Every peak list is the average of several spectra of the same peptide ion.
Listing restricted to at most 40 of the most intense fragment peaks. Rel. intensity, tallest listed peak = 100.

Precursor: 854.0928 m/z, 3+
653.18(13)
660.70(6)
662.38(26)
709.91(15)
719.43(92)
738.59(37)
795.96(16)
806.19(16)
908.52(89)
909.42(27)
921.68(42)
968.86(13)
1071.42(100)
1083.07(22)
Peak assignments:
y5	662.38
y6	719.43
y16^2	968.86
b14^2	921.68
Peptide call: [+229.1629]-LPAILVC[+57.0215]ENNHYGMGTAEWR
Est. probability: 0.60
Close rivals: none

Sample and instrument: This sample is of Zea mays origin. Ions fragmented via CID. Fragment masses are of low resolution, good to about 0.5 m/z.